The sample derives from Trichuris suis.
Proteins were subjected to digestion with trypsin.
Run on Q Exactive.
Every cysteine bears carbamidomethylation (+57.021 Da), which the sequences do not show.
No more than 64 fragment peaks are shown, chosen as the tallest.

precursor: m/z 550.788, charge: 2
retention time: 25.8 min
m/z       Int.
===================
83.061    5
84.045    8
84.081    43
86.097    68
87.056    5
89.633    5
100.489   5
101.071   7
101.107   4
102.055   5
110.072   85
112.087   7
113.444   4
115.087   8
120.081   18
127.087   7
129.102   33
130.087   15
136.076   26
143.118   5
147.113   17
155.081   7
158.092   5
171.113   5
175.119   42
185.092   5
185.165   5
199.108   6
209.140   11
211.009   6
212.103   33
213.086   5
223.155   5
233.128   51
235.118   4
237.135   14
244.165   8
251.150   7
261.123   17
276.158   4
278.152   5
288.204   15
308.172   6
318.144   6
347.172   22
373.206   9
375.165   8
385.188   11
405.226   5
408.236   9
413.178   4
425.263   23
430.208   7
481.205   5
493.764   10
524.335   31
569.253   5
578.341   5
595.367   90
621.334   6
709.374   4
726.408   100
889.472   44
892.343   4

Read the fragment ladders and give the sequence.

Precursor at m/z 550.788 and 2+, hence neutral mass 1099.561 Da.

y ladder, read from the C-terminal end, beginning with water plus a proton (19.018):
y1 175.119: +156.101 = R
y2 288.204: +113.085 = L/I
y3 425.263: +137.059 = H
y4 524.335: +99.072 = V
y5 595.367: +71.032 = A
y6 726.408: +131.041 = M
y7 889.472: +163.064 = Y
Between the last y ion and the whole peptide (MH+): 211.10 = a gap that may be N + P (this step gives no order)

b-ion series, N-terminus onward, starting at 1.007 (a proton):
b ion 212.103: +211.096 = a gap that may be N + P (this step gives no order)
b ion 375.165: +163.062 = Y

So far the sequence reads [211.096 Da]YMAVHLR, with masses in place of the unread parts. Read L as L or I.

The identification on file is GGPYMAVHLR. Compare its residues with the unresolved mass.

211.096 Da is GGP, whose residues add up to 211.096.
The peptide's calculated mass is 1099.560 Da.

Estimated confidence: almost certain
Marked peaks: 86.097 [immonium L/I] | 87.056 [a2] | 110.072 [immonium H] | 112.087 [immonium R-NH3] | 127.087 [int GP-CO] | 136.076 [immonium Y] | 143.118 [int AV-CO] | 155.081 [int GP] | 158.092 [y1-NH3] | 171.113 [int AV] | 175.119 [y1] | 209.140 [int VH-CO] | 212.103 [b3] | 223.155 [int HL-CO] | 233.128 [int PY-CO] | 237.135 [int VH] | 251.150 [int HL] | 261.123 [int PY] | 288.204 [y2] | 308.172 [int AVH] | 318.144 [int GPY] | 347.172 [a4] | 375.165 [b4] | 408.236 [y3-NH3] | 425.263 [y3] | 493.764 [y8++] | 524.335 [y4] | 578.341 [y5-NH3] | 595.367 [y5] | 709.374 [y6-NH3] | 726.408 [y6] | 889.472 [y7]